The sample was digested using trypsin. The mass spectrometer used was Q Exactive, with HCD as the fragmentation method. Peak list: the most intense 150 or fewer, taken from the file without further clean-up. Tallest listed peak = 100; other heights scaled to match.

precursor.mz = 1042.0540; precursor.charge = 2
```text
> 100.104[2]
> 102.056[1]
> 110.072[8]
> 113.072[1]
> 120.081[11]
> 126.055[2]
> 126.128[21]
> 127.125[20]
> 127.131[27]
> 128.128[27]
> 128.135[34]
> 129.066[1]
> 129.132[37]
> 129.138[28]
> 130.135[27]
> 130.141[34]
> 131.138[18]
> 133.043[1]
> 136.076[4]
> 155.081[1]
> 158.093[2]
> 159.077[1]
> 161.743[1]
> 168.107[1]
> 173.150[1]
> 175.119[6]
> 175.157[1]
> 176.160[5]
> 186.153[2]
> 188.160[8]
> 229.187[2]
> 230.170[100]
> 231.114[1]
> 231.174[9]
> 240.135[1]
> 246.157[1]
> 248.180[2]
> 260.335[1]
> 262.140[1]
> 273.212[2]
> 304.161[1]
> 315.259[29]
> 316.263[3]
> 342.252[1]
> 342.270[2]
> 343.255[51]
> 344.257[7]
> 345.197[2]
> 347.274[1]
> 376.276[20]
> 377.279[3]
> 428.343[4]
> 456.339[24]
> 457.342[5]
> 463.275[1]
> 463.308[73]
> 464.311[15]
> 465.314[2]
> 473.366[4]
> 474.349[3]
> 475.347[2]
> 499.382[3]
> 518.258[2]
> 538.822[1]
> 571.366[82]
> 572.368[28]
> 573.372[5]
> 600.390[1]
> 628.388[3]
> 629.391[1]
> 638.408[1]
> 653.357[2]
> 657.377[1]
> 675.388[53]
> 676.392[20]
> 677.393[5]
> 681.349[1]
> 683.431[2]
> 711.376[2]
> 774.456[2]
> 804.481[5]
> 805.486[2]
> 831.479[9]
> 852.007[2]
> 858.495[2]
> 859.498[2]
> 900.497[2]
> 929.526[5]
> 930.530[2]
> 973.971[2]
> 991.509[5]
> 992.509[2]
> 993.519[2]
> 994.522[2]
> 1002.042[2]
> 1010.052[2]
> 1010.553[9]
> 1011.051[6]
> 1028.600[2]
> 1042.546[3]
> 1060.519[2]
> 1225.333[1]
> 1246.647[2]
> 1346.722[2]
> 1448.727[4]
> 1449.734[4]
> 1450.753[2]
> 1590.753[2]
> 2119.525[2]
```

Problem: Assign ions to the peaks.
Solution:
376.276 y(1) +K(tmt)
463.308 y(2) +S
675.388 y(4) +PD
774.456 y(5) +V
831.479 y(6) +G
991.509 y(7) +C(cam)
343.255 b(1) +(tmt)-I
456.339 b(2) +L
571.366 b(3) +D
628.388 b(4) +G
657.377 y(4)-H2O
858.495 b(6)-CH4SO
929.526 b(7)-CH4SO
1028.600 b(8)-CH4SO
315.259 a(1)
428.343 a(2)
600.390 a(4)
1010.052 precursor-CH4SO²⁺
120.081 immonium F
133.043 immonium C(cam)
230.170 cleaved tag
126.128 tag reporter
127.125 tag reporter
127.131 tag reporter
128.128 tag reporter
128.135 tag reporter
129.132 tag reporter
129.138 tag reporter
130.135 tag reporter
130.141 tag reporter
131.138 tag reporter
231.174 cleaved tag isotope
316.263 a(1) isotope
344.257 b(1) isotope
377.279 y(1) isotope
457.342 b(2) isotope
464.311 y(2) isotope
465.314 y(2) 2nd isotope
572.368 b(3) isotope
573.372 b(3) 2nd isotope
629.391 b(4) isotope
676.392 y(4) isotope
677.393 y(4) 2nd isotope
859.498 b(6)-CH4SO isotope
930.530 b(7)-CH4SO isotope
992.509 y(7) isotope
993.519 y(7) 2nd isotope
994.522 y(7) 3rd isotope

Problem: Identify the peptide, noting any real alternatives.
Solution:
- (tmt)-ILDGM(ox)FAVC(cam)GVPDSK(tmt), probability 99%

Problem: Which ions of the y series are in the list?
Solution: y1, y2, y4, y5, y6 and y7.

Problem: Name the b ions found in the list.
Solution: b1, b2, b3 and b4.

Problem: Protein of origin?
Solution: Histidine--tRNA ligase, cytoplasmic (Hars1, Q61035), residues 216 to 230.